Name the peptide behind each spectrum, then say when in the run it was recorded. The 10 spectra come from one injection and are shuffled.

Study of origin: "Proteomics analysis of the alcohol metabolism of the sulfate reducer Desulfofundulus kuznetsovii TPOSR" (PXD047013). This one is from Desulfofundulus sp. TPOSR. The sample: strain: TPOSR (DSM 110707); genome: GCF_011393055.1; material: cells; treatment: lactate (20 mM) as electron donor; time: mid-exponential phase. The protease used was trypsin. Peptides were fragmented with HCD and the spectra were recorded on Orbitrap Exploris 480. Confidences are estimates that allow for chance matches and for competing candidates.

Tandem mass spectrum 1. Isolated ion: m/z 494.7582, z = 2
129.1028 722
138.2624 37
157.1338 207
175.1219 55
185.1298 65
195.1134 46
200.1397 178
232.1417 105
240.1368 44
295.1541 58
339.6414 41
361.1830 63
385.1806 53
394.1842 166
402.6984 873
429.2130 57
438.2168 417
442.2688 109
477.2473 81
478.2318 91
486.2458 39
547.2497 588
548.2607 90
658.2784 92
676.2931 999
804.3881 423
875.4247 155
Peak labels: 676.2931 (y6), 402.6984 (y7²⁺), 547.2497 (y5), 804.3881 (y7), 438.2168 (y8²⁺), 157.1338 (a2), 200.1397 (int(AK)), 394.1842 (y7-NH3²⁺), 875.4247 (y8), 442.2688 (b4), 232.1417 (y2), 658.2784 (y6-H2O), 185.1298 (b2), 361.1830 (y3), 429.2130 (y8-H2O²⁺), 175.1219 (y1), 486.2458 (prec-NH3²⁺)
Hits:
1. LAKEGEEGR | 0.99
RT: 6.9 min

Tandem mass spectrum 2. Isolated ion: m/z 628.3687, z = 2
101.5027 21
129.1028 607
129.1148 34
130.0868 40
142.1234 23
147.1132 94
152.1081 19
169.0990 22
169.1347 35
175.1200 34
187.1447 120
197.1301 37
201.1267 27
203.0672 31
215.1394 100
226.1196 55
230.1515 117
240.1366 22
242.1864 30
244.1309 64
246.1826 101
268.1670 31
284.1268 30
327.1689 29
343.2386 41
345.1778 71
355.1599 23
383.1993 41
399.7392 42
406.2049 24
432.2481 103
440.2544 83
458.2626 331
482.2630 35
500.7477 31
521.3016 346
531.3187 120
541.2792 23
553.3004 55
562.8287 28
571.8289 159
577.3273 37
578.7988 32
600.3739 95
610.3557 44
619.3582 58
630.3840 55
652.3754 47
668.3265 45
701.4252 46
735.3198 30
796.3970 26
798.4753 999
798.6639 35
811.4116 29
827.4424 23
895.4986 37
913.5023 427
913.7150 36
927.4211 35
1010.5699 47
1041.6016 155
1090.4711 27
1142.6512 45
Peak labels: 798.4753 (y8), 129.1028 (y1-H2O), 913.5023 (y9), 521.3016 (y10²⁺), 458.2626 (b4), 571.8289 (y11²⁺), 1041.6016 (y10), 187.1447 (a2), 531.3187 (y5), 230.1515 (int(TK)), 432.2481 (y4), 246.1826 (y2), 215.1394 (b2), 147.1132 (y1), 440.2544 (b4-H2O), 345.1778 (int(TKD)), 244.1309 (int(KD)), 619.3582 (prec-H2O²⁺), 630.3840 (y6), 553.3004 (int(PAVVGE)), 1010.5699 (b10), 701.4252 (y7), 1142.6512 (y11), 399.7392 (y8²⁺), 343.2386 (b3), 130.0868 (y1-NH3), 197.1301 (b2-H2O), 895.4986 (y9-H2O), 268.1670 (int(PAV)), 284.1268 (int(DPA)), 327.1689 (int(TKD-H2O)), 562.8287 (y11-H2O²⁺), 169.0990 (int(PA))
Hits:
1. LTKDPAVVGEVK | 0.99
RT: 14.7 min

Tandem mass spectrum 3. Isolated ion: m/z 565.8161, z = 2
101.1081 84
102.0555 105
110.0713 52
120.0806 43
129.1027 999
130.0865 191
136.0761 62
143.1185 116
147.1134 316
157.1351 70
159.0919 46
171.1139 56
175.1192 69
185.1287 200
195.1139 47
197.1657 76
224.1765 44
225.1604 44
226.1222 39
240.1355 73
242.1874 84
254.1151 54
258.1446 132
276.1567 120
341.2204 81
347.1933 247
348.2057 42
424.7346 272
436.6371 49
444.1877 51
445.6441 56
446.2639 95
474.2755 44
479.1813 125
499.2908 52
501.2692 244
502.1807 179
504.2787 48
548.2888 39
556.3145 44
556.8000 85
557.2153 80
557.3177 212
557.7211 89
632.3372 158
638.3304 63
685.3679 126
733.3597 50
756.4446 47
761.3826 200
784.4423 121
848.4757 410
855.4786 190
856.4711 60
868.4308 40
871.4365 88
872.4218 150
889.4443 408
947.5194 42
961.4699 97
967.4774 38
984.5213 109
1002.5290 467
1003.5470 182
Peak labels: 129.1027 (y1-H2O), 1002.5290 (y8), 889.4443 (y7), 147.1134 (y1), 347.1933 (y3), 761.3826 (y6), 130.0865 (y1-NH3), 855.4786 (b7), 632.3372 (y5), 872.4218 (y7-NH3), 258.1446 (y2-H2O), 685.3679 (b5), 784.4423 (b6), 276.1567 (y2), 143.1185 (int(VA-CO)), 984.5213 (b8), 102.0555 (immonium E), 446.2639 (y4), 871.4365 (y7-H2O), 101.1081 (a1), 242.1874 (b2), 171.1139 (int(VA)), 499.2908 (b4), 444.1877 (int(QEW)), 756.4446 (a6), 159.0919 (immonium W), 225.1604 (b2-NH3), 224.1765 (b2-H2O)
Hits:
1. KLQEWVAEK | 0.99
RT: 17.8 min

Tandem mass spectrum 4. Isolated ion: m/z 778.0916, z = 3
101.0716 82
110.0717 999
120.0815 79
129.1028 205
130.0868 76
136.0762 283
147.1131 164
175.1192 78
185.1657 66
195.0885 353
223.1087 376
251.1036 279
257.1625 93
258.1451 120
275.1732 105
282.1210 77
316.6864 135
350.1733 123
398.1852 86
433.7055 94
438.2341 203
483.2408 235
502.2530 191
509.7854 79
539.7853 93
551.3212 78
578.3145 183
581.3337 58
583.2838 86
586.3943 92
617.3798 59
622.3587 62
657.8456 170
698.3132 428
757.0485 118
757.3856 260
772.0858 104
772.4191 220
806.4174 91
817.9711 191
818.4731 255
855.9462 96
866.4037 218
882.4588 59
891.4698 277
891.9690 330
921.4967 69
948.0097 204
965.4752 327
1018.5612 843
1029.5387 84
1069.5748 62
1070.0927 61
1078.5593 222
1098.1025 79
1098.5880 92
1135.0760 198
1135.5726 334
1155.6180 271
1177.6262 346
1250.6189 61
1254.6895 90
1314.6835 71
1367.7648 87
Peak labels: 110.0717 (immonium H), 698.3132 (b7), 195.0885 (b2), 1177.6262 (b12), 891.9690 (b18²⁺ iso1), 965.4752 (b10), 136.0762 (immonium Y), 891.4698 (b18²⁺), 483.2408 (b10²⁺), 1078.5593 (b11), 772.4191 (prec-NH3³⁺), 866.4037 (b9), 129.1028 (y1-H2O), 948.0097 (b19²⁺), 657.8456 (b13²⁺), 147.1131 (y1), 772.0858 (prec-H2O³⁺), 855.9462 (b17²⁺), 433.7055 (b9²⁺), 539.7853 (b11²⁺), 806.4174 (b16²⁺), 583.2838 (b6), 398.1852 (b8²⁺), 1029.5387 (b20²⁺), 1098.1025 (y21²⁺), 282.1210 (b3), 130.0868 (y1-NH3), 1314.6835 (b13), 617.3798 (int(PAVLVH)), 882.4588 (b18-H2O²⁺), 581.3337 (int(PAEVAL))
Hits:
1. HGSTTVDPAVLVHPAEVALYKK | 0.90
RT: 30.2 min

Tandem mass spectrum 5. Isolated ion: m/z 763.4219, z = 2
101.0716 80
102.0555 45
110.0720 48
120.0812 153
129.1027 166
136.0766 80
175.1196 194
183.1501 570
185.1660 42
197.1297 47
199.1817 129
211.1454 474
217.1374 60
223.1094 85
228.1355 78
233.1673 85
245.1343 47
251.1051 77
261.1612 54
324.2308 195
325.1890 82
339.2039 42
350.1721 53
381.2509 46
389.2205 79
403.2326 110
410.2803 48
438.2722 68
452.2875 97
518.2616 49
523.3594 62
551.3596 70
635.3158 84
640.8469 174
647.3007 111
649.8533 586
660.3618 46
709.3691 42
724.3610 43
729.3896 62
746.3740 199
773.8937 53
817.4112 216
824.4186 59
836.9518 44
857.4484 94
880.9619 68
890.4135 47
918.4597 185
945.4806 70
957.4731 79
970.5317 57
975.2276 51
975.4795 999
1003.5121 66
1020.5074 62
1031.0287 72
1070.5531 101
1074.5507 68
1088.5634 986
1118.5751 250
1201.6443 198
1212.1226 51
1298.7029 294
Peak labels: 975.4795 (y9), 1088.5634 (y10), 817.4112 (y7), 746.3740 (y6), 175.1196 (y1), 918.4597 (y8), 647.3007 (y5), 403.2326 (y3), 1070.5531 (y10-H2O), 101.0716 (a2), 957.4731 (y9-H2O), 551.3596 (b6), 438.2722 (b5), 523.3594 (a6), 518.2616 (y4), 410.2803 (a5), 102.0555 (immonium E), 339.2039 (b4)
Hits:
1. AGIPVLGTAVEDIDR | 0.99
RT: 37.1 min

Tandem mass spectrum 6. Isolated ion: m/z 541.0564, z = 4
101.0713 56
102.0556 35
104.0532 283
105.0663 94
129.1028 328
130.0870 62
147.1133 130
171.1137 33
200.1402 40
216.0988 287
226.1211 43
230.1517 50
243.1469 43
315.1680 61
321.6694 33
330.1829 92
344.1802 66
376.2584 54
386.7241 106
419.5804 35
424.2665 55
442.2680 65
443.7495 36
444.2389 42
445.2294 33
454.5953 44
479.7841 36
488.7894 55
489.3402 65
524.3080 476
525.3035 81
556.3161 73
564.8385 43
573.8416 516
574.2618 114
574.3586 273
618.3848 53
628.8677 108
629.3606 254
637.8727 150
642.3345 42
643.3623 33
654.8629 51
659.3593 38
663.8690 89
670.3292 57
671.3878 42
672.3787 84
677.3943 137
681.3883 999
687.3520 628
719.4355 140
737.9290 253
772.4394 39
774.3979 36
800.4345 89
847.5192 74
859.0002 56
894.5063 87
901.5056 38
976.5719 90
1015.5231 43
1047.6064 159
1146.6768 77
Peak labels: 681.3883 (y12²⁺), 687.3520 (b6), 573.8416 (y10²⁺), 524.3080 (y9²⁺), 129.1028 (y1-H2O), 216.0988 (int(SQ)), 104.0532 (immonium M), 629.3606 (y11-NH3²⁺), 737.9290 (y13²⁺), 1047.6064 (y9), 637.8727 (y11²⁺), 719.4355 (y6), 677.3943 (y18³⁺), 147.1133 (y1), 574.2618 (b5), 628.8677 (y11-H2O²⁺), 976.5719 (y8), 800.4345 (b7), 894.5063 (y16²⁺), 672.3787 (b18³⁺), 1146.6768 (y10), 847.5192 (y7), 344.1802 (b6²⁺), 489.3402 (y4), 442.2680 (int(KAEL)), 130.0870 (y1-NH3), 315.1680 (int(SQV)), 670.3292 (b6-NH3), 859.0002 (y15²⁺), 101.0713 (immonium Q), 488.7894 (y8²⁺), 424.2665 (y7²⁺), 376.2584 (y3), 618.3848 (y5), 230.1517 (int(KT)), 454.5953 (y12³⁺), 564.8385 (y10-H2O²⁺), 243.1469 (int(NK)), 1015.5231 (b9), 444.2389 (b8²⁺), 200.1402 (int(KA)), 772.4394 (a7), 659.3593 (a6), 479.7841 (y8-H2O²⁺), 102.0556 (immonium E), 445.2294 (b4), 171.1137 (int(VA))
Hits:
1. MNKAELISQVAEKTELTKK | 0.99
RT: 24.5 min

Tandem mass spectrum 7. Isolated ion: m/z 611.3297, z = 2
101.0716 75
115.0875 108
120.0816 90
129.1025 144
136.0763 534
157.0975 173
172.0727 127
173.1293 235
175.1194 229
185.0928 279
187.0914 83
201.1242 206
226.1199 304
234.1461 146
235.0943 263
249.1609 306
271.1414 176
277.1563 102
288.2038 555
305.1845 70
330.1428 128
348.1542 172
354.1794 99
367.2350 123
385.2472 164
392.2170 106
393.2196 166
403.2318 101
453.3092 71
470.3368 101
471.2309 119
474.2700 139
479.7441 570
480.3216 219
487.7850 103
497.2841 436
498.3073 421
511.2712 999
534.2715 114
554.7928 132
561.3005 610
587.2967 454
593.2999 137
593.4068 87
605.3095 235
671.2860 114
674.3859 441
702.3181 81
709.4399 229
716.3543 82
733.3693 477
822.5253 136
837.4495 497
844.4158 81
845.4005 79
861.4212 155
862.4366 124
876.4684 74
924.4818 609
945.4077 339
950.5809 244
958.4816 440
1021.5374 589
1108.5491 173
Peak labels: 511.2712 (y9²⁺), 561.3005 (y5), 924.4818 (y8), 1021.5374 (y9), 136.0763 (immonium Y), 837.4495 (y7), 674.3859 (y6), 173.1293 (a2), 175.1194 (y1), 201.1242 (b2), 348.1542 (int(PSY)), 474.2700 (y4), 554.7928 (y10²⁺), 403.2318 (y3)
Hits:
1. ISPSYLSAVER | 0.99
RT: 26.7 min

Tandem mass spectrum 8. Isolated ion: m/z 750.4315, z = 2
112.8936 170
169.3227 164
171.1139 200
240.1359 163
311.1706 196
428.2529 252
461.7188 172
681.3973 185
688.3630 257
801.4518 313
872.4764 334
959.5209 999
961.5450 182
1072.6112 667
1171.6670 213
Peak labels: 959.5209 (y9), 1072.6112 (y10), 872.4764 (y8), 801.4518 (y7), 688.3630 (y6), 428.2529 (b5), 1171.6670 (y11), 171.1139 (b2), 311.1706 (b4-H2O), 681.3973 (b8-H2O), 240.1359 (b3-H2O)
Hits:
1. AVSAVLSAIEEALAR | 0.99
RT: 53.9 min

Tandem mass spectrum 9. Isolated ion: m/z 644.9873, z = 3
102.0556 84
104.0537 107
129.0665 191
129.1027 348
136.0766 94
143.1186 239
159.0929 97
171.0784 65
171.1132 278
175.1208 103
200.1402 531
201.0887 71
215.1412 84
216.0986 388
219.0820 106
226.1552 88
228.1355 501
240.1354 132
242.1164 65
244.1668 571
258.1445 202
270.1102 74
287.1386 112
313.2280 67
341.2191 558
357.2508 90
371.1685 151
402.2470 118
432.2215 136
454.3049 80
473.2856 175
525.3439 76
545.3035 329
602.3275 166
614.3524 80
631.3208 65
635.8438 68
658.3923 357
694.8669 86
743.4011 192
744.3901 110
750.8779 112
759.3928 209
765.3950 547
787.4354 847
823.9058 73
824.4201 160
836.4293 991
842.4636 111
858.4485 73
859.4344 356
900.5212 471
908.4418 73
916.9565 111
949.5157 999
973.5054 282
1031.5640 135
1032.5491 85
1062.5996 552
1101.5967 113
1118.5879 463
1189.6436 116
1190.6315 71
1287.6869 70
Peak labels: 244.1668 (y2), 216.0986 (b2), 859.4344 (y14²⁺), 129.1027 (y1-H2O), 973.5054 (y8), 759.3928 (y12²⁺), 743.4011 (y6), 1101.5967 (y9), 750.8779 (y12-NH3²⁺), 287.1386 (b3), 842.4636 (y7), 104.0537 (immonium M), 159.0929 (immonium W), 357.2508 (y3), 226.1552 (y2-H2O), 694.8669 (y11²⁺), 102.0556 (immonium E), 614.3524 (y5), 270.1102 (b3-NH3), 823.9058 (y13²⁺), 1287.6869 (y10)
Hits:
1. TNAEETWKMVEQELPK | 0.99
Likely also present: NLLLAYEAGLGR [z=2] - 175.1208 (y1), 228.1355 (b2), 341.2191 (b3), 402.2470 (y4), 454.3049 (b4), 473.2856 (y5), 525.3439 (b5), 602.3275 (y6), 765.3950 (y7), 836.4293 (y8), 949.5157 (y9), 1062.5996 (y10)
RT: 37.1 min

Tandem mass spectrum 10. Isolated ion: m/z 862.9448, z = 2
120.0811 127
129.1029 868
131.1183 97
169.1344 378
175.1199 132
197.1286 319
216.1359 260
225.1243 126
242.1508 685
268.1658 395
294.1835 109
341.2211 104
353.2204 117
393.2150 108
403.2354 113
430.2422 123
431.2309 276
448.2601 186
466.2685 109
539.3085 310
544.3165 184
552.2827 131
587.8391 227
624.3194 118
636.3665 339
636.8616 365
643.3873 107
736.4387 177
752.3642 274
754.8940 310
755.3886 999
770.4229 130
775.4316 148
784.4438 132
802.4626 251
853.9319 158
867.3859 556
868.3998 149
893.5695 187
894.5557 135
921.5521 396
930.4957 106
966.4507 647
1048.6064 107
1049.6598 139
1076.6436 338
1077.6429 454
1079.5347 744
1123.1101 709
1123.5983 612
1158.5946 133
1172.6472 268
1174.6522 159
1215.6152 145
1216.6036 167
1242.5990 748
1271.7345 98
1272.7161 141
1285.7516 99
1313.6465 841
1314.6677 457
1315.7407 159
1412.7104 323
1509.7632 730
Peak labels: 755.3886 (y13²⁺), 1313.6465 (y11), 1242.5990 (y10), 1079.5347 (y9), 1509.7632 (y13), 966.4507 (y8), 867.3859 (y7), 268.1658 (int(PVA)), 1412.7104 (y12), 431.2309 (int(PVAY)), 752.3642 (y6), 216.1359 (b2), 544.3165 (int(PVAYL)), 853.9319 (prec-H2O²⁺), 175.1199 (y1), 552.2827 (y4), 120.0811 (immonium F), 466.2685 (b5-NH3), 643.3873 (int(PVAYLV))
Hits:
1. SKPVAYLVDAETFER | 0.90
RT: 29.9 min